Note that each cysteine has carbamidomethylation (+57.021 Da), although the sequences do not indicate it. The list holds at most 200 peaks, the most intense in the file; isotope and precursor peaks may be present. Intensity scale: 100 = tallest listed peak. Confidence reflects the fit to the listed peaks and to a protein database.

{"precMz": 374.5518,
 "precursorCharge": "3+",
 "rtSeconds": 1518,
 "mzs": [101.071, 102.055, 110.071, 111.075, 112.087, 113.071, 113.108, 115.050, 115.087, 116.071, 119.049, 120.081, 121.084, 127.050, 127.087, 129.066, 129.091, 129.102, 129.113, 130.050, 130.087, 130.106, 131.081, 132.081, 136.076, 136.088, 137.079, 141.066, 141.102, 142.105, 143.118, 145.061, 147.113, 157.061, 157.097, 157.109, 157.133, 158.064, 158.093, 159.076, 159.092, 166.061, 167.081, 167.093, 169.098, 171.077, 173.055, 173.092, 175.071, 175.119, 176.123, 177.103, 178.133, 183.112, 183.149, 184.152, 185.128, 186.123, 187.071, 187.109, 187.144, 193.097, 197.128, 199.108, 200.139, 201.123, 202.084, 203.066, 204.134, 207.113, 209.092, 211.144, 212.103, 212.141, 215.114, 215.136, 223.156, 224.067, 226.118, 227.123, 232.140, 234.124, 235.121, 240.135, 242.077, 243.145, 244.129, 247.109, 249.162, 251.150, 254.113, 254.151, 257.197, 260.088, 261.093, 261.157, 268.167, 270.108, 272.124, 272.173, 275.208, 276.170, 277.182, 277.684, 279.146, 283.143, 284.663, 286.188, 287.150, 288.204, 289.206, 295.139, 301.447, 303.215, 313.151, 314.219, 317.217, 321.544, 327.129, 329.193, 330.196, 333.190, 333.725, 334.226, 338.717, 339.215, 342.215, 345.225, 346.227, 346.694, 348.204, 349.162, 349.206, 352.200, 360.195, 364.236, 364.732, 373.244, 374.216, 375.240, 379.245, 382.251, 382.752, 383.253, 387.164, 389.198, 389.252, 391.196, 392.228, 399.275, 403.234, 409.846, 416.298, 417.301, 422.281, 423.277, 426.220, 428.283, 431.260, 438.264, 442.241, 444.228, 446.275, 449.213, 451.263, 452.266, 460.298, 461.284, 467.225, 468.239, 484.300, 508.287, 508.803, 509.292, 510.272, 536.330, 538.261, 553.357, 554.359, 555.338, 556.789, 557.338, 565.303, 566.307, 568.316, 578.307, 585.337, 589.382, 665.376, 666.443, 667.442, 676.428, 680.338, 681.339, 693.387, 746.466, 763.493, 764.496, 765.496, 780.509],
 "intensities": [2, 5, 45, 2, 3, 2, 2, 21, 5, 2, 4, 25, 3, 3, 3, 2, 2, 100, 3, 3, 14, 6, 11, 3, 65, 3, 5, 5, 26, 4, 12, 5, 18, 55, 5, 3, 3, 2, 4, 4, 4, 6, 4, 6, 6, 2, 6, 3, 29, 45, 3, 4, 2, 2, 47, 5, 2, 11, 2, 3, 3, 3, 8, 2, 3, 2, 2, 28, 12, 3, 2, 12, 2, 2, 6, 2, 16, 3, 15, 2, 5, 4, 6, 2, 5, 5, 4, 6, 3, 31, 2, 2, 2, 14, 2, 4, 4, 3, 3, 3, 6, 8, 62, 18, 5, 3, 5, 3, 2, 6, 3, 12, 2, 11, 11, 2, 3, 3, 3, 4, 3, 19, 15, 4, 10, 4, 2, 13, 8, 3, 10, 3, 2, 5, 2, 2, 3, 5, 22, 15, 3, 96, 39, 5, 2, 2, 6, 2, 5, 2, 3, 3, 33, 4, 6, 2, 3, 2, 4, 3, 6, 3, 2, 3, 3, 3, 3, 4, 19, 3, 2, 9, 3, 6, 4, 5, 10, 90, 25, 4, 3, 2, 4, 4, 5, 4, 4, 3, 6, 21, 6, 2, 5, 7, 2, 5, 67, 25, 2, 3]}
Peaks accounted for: [(382.251, "y6++"), (553.357, "y4+"), (763.493, "y6+"), (277.182, "y4++"), (175.119, "y1+"), (110.071, "H immonium"), (382.752, "y6++ isotope"), (416.298, "y3+"), (175.071, "a2+"), (203.066, "b2+"), (554.359, "y4+ isotope"), (764.496, "y6+ isotope"), (666.443, "y5+"), (277.684, "y4++ isotope"), (333.725, "y5++"), (260.088, "b3+"), (303.215, "y2+"), (348.204, "int(PIH)"), (667.442, "y5+ isotope"), (383.253, "y6++ 2nd isotope"), (746.466, "y6-NH3+"), (242.077, "b3-H2O+"), (536.330, "y4-NH3+"), (158.093, "y1-NH3+"), (417.301, "y3+ isotope"), (461.284, "int(PIHL)"), (334.226, "y5++ isotope"), (112.087, "R-NH3 immonium"), (129.113, "R immonium"), (200.139, "y3-NH3++"), (272.124, "int(DGV)"), (460.298, "y8++"), (508.803, "y9-H2O++"), (176.123, "y1+ isotope"), (286.188, "y2-NH3+"), (589.382, "int(PIHLK)"), (157.109, "y1-H2O+"), (379.245, "int(HLK)"), (111.075, "H immonium isotope"), (254.151, "int(GVP)"), (349.206, "int(PIH) isotope"), (364.236, "int(IHL)"), (765.496, "y6+ 2nd isotope"), (261.093, "b3+ isotope"), (399.275, "y3-NH3+")]
Peptide call: SDGVPIHLKR
Conf.: confident, 99%
Modified residues: none
Molecular formula: C49H84N16O14
Cleavages seen: 8 of 9
Residues the ladder does not order: S1-D2

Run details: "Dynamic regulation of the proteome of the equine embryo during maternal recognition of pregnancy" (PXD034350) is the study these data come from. Derived from Equus caballus. Recorded for this sample: material: embryo (conceptus). Proteins were digested with trypsin. Acquisition details: instrument Q Exactive HF, fragmentation HCD.